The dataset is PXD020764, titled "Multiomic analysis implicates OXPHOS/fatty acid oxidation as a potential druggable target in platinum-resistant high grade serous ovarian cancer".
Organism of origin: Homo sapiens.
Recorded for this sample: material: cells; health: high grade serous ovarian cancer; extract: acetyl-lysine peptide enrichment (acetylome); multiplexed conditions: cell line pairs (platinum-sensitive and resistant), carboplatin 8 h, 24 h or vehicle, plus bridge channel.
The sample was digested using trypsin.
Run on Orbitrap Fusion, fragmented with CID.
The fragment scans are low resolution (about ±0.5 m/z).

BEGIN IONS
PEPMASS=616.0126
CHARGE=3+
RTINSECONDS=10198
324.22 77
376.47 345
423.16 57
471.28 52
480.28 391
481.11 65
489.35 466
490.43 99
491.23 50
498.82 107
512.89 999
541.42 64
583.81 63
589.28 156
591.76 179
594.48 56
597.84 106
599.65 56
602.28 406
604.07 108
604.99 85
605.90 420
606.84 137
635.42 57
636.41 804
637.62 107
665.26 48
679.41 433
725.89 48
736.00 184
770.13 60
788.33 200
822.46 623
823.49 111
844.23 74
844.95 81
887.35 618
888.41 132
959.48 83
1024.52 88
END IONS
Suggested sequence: (+229.16)-AWDWVHWFLK(+229.16) [0.99]
Mods: a TMT 6/10/11-plex tag on the N-terminus and a TMT 6/10/11-plex tag on K10
Molecular formula: C88[13C]8H130N18[15N]2O17
Theoretical neutral mass: 1845.0132 Da
Precursor error: +1.5 ppm
Matched intensity: 73%
Backbone bonds with an ion: 7 of 9
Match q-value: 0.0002
Taxon: Homo sapiens
Residues whose order the peaks leave open: A1-D3
Identified fragments: y5^2 (480.28), y2 (489.35), y2 iso1 (490.43), b6^2 (512.89), b3 (602.28), b7^2 (605.90), y3 (636.41), b8^2 (679.41), b9^2 (736.00), b4 (788.33), y4 (822.46), y4 iso1 (823.49), b5 (887.35), b5 iso1 (888.41), y5 (959.48), b6 (1024.52)